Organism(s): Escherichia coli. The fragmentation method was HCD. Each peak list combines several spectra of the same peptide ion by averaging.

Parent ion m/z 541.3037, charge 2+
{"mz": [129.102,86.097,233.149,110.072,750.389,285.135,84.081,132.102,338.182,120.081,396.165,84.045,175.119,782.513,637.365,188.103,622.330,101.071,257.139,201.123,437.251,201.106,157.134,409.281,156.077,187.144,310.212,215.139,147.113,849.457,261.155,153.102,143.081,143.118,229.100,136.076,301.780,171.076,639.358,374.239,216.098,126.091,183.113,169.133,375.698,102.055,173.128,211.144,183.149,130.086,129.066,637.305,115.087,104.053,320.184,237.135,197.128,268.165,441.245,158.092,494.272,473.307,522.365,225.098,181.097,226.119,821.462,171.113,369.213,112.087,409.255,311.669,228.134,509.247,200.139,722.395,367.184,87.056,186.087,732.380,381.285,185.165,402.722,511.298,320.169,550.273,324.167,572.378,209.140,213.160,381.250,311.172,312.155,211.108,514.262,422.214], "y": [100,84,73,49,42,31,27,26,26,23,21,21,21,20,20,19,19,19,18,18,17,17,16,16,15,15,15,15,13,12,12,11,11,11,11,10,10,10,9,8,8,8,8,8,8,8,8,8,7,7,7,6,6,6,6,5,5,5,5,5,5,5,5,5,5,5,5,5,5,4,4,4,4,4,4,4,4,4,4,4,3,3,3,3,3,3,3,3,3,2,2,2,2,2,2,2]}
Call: LSHVGQQVTL
Certainty: 99%
Elemental formula: C47H80N14O15 | Calculated monoisotopic mass: 1080.5928 Da | Bond coverage: 8 of 9 | Residues the ladder does not order: L1-S2
Peak annotations:
immonium Q-NH3	84.045
immonium L/I	86.097
immonium Q	101.071
immonium H	110.072
y1	132.102
a2	173.128
b2-H2O	183.113
b2	201.123
y2-H2O	215.139
y2	233.149
b6++	311.669
b3-H2O	320.169
internal SHV	324.167
b3	338.182
b7-NH3++	367.184
b7++	375.698
a4	409.255
internal HVGQ	422.214
b4	437.251
y8++	441.245
b5	494.272
b6	622.330
a7	722.395
b7-H2O	732.380
b7	750.389
a8	821.462
b8	849.457